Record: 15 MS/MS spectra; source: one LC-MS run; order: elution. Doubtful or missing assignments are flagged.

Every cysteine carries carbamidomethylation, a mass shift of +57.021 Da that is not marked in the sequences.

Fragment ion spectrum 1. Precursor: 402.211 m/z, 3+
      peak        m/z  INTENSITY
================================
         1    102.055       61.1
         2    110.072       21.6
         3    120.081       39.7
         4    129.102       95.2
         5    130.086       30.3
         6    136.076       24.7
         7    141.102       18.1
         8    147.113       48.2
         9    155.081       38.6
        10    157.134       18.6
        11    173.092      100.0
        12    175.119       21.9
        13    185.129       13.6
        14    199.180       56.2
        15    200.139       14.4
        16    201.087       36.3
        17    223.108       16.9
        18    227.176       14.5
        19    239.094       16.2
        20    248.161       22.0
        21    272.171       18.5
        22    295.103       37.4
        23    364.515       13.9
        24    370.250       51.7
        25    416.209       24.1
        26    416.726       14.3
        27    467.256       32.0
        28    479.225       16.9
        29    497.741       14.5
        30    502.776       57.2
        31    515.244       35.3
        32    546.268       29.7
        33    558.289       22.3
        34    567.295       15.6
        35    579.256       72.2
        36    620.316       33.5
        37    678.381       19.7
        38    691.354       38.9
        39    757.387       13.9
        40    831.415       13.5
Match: IPYHEDFKR
Confidence: 0.75
Neutral mass: 1203.611 Da
Interpreted peaks: 102.055 immonium E, 110.072 immonium H, 120.081 immonium F, 136.076 immonium Y, 175.119 y1, 364.515 y8+++, 416.209 y6++, 497.741 y7++, 546.268 y8++, 831.415 y6

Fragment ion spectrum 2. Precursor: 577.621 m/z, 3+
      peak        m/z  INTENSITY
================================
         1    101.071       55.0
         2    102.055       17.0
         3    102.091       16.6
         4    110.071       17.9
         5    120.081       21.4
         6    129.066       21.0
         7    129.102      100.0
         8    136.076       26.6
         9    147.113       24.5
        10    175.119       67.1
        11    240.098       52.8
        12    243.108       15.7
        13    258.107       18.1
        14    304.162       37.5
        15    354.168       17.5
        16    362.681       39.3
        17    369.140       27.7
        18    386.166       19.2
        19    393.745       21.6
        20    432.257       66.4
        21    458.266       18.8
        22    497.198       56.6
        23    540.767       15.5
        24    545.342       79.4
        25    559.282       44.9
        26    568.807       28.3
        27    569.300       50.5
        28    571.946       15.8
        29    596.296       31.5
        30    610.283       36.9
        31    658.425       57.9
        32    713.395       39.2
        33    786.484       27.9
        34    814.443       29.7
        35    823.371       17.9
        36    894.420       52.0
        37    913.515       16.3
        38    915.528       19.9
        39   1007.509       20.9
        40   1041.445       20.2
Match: KMQAHQIGADVFEEK
Confidence: 0.90
Neutral mass: 1729.841 Da
Interpreted peaks: 101.071 immonium Q, 102.055 immonium E, 110.071 immonium H, 120.081 immonium F, 129.102 y1-H2O, 147.113 y1, 354.168 b6-NH3++, 362.681 b6++, 540.767 b10++, 559.282 y10-H2O++, 571.946 prec-NH3+++, 596.296 b5, 894.420 y8, 1007.509 y9
Likely also present: GGQVTPNVIDR [z=2] - 175.119 y1, 243.108 b3, 713.395 y6, 814.443 y7, 913.515 y8

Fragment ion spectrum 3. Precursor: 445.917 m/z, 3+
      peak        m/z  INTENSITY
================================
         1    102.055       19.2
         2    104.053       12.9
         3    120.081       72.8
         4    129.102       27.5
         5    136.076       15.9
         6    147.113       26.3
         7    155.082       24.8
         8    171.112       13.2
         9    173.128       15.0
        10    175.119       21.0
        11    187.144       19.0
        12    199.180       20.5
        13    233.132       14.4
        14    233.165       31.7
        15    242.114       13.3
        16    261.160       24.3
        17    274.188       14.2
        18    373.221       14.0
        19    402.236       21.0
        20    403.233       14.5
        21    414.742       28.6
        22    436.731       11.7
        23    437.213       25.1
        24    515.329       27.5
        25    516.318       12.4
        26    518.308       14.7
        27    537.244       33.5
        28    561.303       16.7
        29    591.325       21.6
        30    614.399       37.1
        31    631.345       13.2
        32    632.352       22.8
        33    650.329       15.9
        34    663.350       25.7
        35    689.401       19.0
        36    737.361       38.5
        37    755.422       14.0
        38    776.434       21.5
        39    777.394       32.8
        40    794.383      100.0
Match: ITPEKVNFM(+15.99)LK
Confidence: 0.60
Neutral mass: 1334.729 Da
Interpreted peaks: 102.055 immonium E, 104.053 immonium M, 120.081 immonium F, 129.102 y1-H2O, 147.113 y1, 187.144 a2, 561.303 y9++

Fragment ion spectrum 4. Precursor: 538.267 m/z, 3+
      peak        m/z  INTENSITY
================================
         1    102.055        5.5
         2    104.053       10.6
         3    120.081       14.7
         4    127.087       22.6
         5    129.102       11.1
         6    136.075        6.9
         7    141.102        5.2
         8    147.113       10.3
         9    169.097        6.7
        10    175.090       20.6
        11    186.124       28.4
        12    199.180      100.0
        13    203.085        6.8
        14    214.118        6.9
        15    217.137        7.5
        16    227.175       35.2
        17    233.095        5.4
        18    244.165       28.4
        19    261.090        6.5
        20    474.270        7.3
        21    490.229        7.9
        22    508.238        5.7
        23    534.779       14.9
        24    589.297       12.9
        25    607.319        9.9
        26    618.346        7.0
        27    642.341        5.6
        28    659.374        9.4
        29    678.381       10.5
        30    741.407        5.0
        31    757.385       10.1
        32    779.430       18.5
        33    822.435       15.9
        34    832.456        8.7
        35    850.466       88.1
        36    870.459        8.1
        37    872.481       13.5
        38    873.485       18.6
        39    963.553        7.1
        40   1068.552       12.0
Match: NVEMAPTEVVQMHK
Confidence: 0.90
Neutral mass: 1611.779 Da
Interpreted peaks: 102.055 immonium E, 104.053 immonium M, 129.102 y1-H2O, 147.113 y1, 186.124 a2, 214.118 b2, 534.779 y9++, 642.341 y5, 741.407 y6, 1068.552 y9
Likely also present: LIATATYVPK [z=2] - 227.175 b2, 244.165 y2, 678.381 y6, 779.430 y7, 850.466 y8, 963.553 y9

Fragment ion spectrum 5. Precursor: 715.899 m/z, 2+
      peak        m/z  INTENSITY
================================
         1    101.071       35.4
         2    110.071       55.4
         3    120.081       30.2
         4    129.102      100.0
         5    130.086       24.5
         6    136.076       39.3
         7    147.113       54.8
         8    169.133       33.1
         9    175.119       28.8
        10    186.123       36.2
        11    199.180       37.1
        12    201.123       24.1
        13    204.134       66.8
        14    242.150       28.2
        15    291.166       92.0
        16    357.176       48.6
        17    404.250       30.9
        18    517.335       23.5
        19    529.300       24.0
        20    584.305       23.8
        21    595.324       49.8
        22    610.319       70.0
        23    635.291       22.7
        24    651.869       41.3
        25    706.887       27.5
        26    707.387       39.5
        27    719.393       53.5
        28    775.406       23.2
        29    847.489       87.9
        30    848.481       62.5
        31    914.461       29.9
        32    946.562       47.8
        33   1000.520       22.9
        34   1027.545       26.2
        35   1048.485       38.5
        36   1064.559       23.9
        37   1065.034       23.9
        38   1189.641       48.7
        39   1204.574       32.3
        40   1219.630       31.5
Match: GAIDQVKSDILSGK
Confidence: 0.99
Neutral mass: 1429.783 Da
Interpreted peaks: 101.071 a2, 129.102 y1-H2O, 130.086 y1-NH3, 147.113 y1, 186.123 y2-H2O, 201.123 int LS, 204.134 y2, 242.150 b3, 291.166 y3, 357.176 b4, 404.250 y4, 517.335 y5, 529.300 y10-NH3++, 584.305 b6, 595.324 y11++, 651.869 y12++, 706.887 prec-H2O++, 707.387 prec-NH3++, 719.393 y7, 847.489 y8, 914.461 b9, 946.562 y9, 1027.545 b10, 1189.641 y11

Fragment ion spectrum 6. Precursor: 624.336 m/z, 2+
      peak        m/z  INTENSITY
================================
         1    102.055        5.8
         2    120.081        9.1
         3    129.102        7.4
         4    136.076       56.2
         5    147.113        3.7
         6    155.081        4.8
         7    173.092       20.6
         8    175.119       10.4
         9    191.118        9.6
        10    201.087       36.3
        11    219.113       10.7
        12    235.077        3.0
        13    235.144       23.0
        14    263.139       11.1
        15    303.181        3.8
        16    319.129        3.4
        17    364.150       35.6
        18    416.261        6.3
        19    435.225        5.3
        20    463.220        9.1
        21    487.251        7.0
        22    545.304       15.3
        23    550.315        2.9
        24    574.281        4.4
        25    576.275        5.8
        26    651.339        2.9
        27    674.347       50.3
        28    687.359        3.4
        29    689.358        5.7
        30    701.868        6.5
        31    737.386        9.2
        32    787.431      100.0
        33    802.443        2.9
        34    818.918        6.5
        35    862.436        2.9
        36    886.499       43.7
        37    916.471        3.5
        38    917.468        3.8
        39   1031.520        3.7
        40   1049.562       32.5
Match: AFLQTLSPENK
Confidence: 0.90
Protein: DUF5053 domain-containing protein (DWX27_22930, A0AAQ0LJ06)
Taxon: Bacteroides intestinalis
Neutral mass: 1246.657 Da
Interpreted peaks: 102.055 immonium E, 120.081 immonium F, 129.102 y1-H2O, 147.113 y1, 191.118 a2, 219.113 b2, 487.251 y4, 574.281 y5, 916.471 y8, 917.468 y8 isotope
Likely also present: AEYVIEEIQR [z=2] - 175.119 y1, 201.087 b2, 364.150 b3, 416.261 y3, 463.220 b4, 545.304 y4, 674.347 y5, 787.431 y6, 886.499 y7, 1049.562 y8

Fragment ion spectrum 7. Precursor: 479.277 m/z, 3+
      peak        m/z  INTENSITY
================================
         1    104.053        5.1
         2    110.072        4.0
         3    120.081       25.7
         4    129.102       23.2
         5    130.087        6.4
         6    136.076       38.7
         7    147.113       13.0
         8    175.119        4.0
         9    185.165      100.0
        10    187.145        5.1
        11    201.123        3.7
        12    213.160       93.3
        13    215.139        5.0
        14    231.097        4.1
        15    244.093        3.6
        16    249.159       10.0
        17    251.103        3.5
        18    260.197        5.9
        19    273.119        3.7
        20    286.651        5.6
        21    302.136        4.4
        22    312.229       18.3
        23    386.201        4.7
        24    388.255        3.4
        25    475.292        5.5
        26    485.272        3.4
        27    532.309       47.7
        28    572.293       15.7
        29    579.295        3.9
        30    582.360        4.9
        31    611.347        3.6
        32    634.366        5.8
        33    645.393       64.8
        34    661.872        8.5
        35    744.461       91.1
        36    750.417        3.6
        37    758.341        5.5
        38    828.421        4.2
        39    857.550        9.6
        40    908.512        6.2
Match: ITEALSAFKNITK
Confidence: 0.90
Neutral mass: 1434.809 Da
Interpreted peaks: 120.081 immonium F, 129.102 y1-H2O, 130.087 y1-NH3, 147.113 y1, 187.145 a2, 215.139 b2, 475.292 y4, 611.347 y11++, 661.872 y12++, 908.512 y8
Likely also present: VLVLGSGALK [z=2] - 213.160 b2, 260.197 y2, 312.229 b3, 388.255 y4, 532.309 y6, 645.393 y7, 744.461 y8, 857.550 y9

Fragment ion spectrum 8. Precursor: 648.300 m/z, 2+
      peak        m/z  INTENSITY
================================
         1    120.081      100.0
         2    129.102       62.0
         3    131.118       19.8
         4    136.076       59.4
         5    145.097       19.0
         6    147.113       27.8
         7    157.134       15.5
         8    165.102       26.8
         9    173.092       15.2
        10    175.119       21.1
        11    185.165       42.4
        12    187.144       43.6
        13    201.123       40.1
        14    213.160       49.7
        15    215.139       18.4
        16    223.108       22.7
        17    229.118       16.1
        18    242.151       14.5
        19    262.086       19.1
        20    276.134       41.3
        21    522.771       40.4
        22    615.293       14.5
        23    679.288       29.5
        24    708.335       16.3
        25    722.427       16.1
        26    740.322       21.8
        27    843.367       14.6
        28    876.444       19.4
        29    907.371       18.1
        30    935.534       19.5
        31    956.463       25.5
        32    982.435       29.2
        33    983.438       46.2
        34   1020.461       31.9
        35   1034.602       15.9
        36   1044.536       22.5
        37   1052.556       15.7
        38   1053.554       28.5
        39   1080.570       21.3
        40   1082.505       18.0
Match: ATSNDVDWLM(+15.99)K
Confidence: 0.80
Other possibilities: FQLNNPM(+15.99)MER (prob. 0.05)
Neutral mass: 1294.585 Da
Interpreted peaks for the leading candidate: 129.102 y1-H2O, 145.097 a2, 147.113 y1, 173.092 b2, 708.335 y5

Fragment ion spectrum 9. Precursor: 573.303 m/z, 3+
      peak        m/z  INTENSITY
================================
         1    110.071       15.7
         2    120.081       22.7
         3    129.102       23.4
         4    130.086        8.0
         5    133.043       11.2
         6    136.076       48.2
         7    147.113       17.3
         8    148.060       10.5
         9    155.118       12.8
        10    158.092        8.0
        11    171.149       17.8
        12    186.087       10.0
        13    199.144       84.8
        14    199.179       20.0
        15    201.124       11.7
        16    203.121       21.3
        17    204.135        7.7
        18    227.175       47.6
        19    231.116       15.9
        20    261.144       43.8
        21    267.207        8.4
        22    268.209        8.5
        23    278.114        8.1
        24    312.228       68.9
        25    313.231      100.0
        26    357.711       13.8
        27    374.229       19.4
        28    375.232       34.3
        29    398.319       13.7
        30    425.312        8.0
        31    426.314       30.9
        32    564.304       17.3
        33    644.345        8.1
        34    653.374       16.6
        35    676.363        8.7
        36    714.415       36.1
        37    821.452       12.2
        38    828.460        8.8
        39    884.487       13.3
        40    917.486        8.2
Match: VMAPSAGIYNPTVNVGK
Confidence: 0.90
Neutral mass: 1716.887 Da
Interpreted peaks: 129.102 y1-H2O, 130.086 y1-NH3, 136.076 immonium Y, 147.113 y1, 203.121 a2, 204.135 y2, 231.116 b2, 357.711 y7++, 714.415 y7, 828.460 y8

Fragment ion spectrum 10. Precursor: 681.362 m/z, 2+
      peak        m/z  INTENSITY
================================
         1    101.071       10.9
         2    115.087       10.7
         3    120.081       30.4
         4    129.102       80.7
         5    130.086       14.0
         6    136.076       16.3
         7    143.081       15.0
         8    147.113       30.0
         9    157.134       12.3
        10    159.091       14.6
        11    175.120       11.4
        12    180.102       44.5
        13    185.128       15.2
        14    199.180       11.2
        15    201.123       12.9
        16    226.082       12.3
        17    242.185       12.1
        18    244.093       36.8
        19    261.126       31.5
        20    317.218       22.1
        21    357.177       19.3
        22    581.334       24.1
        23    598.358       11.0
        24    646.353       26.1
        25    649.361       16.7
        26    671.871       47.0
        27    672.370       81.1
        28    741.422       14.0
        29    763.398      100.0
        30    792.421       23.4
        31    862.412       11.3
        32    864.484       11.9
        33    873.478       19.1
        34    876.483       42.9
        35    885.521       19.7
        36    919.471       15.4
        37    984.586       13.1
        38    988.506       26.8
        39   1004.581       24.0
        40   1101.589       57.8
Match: LM(+15.99)LDNLTLQER
Confidence: 0.99
Neutral mass: 1360.709 Da
Interpreted peaks: 101.071 immonium Q, 175.120 y1, 261.126 b2, 646.353 y5, 649.361 prec-CH4SO++, 741.422 y6-H2O, 873.478 y7, 988.506 y8, 1101.589 y9

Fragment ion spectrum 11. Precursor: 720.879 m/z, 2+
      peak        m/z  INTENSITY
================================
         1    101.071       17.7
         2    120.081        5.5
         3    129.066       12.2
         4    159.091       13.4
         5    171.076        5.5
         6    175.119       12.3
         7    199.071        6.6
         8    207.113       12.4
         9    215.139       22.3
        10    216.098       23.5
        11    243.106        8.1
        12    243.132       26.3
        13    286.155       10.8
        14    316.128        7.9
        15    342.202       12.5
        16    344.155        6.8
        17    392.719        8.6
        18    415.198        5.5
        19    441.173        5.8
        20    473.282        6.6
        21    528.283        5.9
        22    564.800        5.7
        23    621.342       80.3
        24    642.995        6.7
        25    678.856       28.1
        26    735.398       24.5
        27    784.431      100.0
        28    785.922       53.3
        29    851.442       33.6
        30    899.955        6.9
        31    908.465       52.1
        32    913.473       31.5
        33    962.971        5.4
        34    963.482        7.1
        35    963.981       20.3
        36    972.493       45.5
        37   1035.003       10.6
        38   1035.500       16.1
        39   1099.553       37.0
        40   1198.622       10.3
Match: EIVWEPAGEGVVR
Confidence: 0.90
Neutral mass: 1439.743 Da
Interpreted peaks: 159.091 immonium W, 175.119 y1, 215.139 a2, 243.132 b2, 342.202 b3, 392.719 y8++, 415.198 int VWE, 528.283 b4, 784.431 y8, 913.473 y9, 1099.553 y10, 1198.622 y11

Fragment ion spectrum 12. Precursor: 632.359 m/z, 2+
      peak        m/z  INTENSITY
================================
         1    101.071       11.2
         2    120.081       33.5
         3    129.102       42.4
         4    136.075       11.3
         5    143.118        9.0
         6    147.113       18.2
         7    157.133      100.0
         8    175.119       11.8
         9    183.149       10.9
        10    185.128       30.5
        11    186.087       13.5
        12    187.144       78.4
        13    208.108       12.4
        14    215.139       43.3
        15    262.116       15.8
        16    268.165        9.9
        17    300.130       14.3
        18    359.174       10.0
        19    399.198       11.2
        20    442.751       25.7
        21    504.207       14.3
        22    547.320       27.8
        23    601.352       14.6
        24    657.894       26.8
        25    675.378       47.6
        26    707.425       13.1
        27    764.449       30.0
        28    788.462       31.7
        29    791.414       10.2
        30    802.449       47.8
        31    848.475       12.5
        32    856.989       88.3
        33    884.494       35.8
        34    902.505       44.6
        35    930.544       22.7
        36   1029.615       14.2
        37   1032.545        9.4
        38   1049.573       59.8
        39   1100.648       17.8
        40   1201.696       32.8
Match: TLFNLQSTIAR
Confidence: 0.99
Protein: 4-hydroxy-3-methylbut-2-en-1-yl diphosphate synthase (flavodoxin) (ispG, A0A6N2WAY4)
Taxon: Bacteroides intestinalis
Neutral mass: 1262.703 Da
Interpreted peaks: 101.071 immonium Q, 120.081 immonium F, 175.119 y1, 187.144 a2, 215.139 b2, 442.751 y8-H2O++, 547.320 y5, 675.378 y6, 788.462 y7, 884.494 y8-H2O, 902.505 y8, 1032.545 y9-NH3, 1049.573 y9
Likely also present: AIGQNVLTAVKPSQLMVK [z=3] - 147.113 y1, 185.128 b2, 802.449 y7, 930.544 y8, 1029.615 y9, 1100.648 y10, 1201.696 y11

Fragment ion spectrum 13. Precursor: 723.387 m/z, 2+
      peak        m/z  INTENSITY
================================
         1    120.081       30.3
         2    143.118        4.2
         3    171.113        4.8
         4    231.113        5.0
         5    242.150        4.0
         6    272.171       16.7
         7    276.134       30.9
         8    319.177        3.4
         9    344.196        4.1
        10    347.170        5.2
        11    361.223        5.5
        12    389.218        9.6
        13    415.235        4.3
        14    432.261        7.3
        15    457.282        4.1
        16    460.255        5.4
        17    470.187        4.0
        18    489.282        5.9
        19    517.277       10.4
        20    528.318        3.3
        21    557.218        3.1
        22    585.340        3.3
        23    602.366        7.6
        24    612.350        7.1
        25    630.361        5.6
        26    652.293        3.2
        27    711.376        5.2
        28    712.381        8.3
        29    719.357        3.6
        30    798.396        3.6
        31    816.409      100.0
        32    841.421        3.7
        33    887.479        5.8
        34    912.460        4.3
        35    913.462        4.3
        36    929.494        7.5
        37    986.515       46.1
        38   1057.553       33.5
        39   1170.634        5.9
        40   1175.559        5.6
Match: GAFLAGLPGGEESIK
Confidence: 0.65
Other possibilities: GAFLAGIPGGEESIK (prob. 0.20)
Neutral mass: 1444.759 Da
Interpreted peaks for the leading candidate: 120.081 immonium F, 143.118 int GL-CO, 171.113 int GL, 242.150 int LAG, 276.134 b3, 361.223 a4, 389.218 b4, 432.261 a5, 460.255 b5, 470.187 int PGGEE, 489.282 a6, 517.277 b6, 557.218 int PGGEES, 602.366 a7, 612.350 b7-H2O, 630.361 b7, 719.357 y7, 798.396 y8-H2O, 816.409 y8, 912.460 y9-NH3, 913.462 y9-NH3 isotope, 929.494 y9, 986.515 y10, 1057.553 y11, 1170.634 y12

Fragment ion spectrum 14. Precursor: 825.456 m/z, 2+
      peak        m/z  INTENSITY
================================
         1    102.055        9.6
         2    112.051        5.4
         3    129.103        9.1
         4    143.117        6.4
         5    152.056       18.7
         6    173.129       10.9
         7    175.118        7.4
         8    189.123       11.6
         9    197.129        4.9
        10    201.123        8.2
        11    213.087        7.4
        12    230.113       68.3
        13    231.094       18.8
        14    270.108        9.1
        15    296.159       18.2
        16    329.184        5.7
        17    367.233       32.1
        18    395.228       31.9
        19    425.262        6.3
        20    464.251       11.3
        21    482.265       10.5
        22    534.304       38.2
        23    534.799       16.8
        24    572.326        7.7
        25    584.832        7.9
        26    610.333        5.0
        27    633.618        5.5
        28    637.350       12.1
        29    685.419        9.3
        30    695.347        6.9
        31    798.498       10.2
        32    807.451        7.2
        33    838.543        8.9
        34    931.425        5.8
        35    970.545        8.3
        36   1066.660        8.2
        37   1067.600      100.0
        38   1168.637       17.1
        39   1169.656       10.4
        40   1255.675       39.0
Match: (-17.03)-QIAVSTPGDILFHIR
Confidence: 0.99
Neutral mass: 1648.897 Da
Interpreted peaks: 175.118 y1, 197.129 a2, 270.108 int PGD, 296.159 b3, 367.233 a4, 395.228 b4, 425.262 y3, 464.251 b5-H2O, 482.265 b5, 534.304 y9++, 572.326 y4, 584.832 y10++, 685.419 y5, 798.498 y6, 970.545 y8, 1067.600 y9, 1168.637 y10, 1255.675 y11

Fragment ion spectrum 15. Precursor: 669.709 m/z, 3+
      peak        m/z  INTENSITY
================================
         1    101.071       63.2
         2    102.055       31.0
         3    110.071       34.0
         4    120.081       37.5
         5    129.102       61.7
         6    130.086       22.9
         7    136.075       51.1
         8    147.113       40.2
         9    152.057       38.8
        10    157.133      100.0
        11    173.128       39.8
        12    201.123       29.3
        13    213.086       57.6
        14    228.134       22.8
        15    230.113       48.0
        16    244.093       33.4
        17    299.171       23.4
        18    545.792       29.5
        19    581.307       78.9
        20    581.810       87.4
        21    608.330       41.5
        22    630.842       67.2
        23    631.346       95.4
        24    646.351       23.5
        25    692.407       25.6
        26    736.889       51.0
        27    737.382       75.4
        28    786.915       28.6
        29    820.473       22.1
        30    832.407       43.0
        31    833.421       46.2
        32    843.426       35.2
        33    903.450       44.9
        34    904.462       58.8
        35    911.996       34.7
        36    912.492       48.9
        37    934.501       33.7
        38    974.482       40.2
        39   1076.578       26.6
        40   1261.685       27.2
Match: AINEEMKIAAVHAIANLAK
Confidence: 0.60
Neutral mass: 2006.105 Da
Interpreted peaks: 102.055 immonium E, 110.071 immonium H, 129.102 y1-H2O, 130.086 y1-NH3, 147.113 y1, 157.133 a2, 201.123 y2-NH3, 299.171 b3, 608.330 y17+++, 820.473 y8-NH3, 911.996 y17++, 912.492 y17++ isotope

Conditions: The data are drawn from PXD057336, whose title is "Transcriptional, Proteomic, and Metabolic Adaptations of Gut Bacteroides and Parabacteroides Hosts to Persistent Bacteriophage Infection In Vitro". The enzyme used for digestion was trypsin. The peptide ions were fragmented by HCD; the mass spectrometer was Orbitrap Exploris 480.